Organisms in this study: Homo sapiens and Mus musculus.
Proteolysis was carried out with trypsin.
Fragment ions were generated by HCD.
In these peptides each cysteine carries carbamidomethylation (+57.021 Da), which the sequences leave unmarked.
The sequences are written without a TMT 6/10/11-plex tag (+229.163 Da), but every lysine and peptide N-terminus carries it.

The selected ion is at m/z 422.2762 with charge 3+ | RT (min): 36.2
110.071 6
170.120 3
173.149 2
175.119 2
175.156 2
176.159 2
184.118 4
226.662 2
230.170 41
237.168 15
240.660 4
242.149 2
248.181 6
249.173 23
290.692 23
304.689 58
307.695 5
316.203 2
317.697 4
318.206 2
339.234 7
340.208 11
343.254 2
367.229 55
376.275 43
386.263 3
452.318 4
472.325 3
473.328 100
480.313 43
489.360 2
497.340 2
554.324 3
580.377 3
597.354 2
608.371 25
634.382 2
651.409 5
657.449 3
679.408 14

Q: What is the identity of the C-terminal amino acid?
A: K, lysine.

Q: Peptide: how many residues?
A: The peptide is 7 residues long.

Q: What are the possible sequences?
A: HLQALPK
Estimated confidence: very strong, 98%
Alternatives: -

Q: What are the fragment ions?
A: 376.28 = y1 | 473.33 = y2 | 237.17 = y2^2 | 657.45 = y4 | 367.23 = b1 | 184.12 = b1^2 | 480.31 = b2 | 240.66 = b2^2 | 608.37 = b3 | 304.69 = b3^2 | 679.41 = b4 | 340.21 = b4^2 | 339.23 = a1 | 452.32 = a2 | 580.38 = a3 | 651.41 = a4 | 242.15 = internal-LQ | 110.07 = imm H | 230.17 = cleaved tag

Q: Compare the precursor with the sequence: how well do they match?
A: -0.1 ppm, based on a calculated m/z of 422.2762.

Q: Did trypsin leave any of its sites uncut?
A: None were missed.

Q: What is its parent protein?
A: Slit homolog 1 protein (Slit1, Q80TR4, Mus musculus), residues 751 to 757.

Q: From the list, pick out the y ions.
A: y1, y2 and y4.